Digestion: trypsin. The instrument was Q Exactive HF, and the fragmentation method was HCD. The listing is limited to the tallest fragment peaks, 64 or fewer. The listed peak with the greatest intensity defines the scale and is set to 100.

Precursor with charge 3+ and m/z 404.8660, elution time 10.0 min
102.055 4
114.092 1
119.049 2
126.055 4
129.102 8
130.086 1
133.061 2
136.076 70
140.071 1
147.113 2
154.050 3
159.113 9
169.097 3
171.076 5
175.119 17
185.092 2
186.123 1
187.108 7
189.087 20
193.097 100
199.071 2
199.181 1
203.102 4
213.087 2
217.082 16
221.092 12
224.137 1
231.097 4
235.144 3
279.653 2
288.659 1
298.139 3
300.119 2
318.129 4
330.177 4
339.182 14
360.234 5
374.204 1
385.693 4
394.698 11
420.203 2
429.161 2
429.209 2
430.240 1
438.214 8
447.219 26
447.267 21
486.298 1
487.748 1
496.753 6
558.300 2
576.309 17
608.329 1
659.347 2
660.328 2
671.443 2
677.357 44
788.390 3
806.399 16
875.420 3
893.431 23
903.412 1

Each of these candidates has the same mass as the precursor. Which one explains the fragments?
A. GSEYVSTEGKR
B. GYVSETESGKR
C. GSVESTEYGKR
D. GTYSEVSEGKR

B fits best.

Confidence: secure, 99%
Annotated peaks: a2 at 193.097, imm(Y) at 136.076, y6 at 677.357, y8++ at 447.219, y8 at 893.431, y4 at 447.267, internal SE-CO at 189.087, y5 at 576.309, y1 at 175.119, internal SE at 217.082, y7 at 806.399, y6++ at 339.182, b2 at 221.092, y7-H2O++ at 394.698, internal VS-CO at 159.113, y8-H2O++ at 438.214, internal VS at 187.108, y9++ at 496.753, y3 at 360.234, imm(E) at 102.055, internal ET at 231.097, internal SET at 318.129, y6-H2O++ at 330.177, internal ET-CO at 203.102, y7-H2O at 788.390, internal VS-H2O at 169.097, y8-H2O at 875.420, internal ET-H2O at 213.087, internal SE-H2O at 199.071, internal SET-H2O at 300.119, y5-H2O at 558.300, y6-H2O at 659.347, y6-NH3 at 660.328, y5-H2O++ at 279.653, y9-H2O++ at 487.748, internal GK at 186.123, y4++ at 224.137, y4-NH3 at 430.240, y5++ at 288.659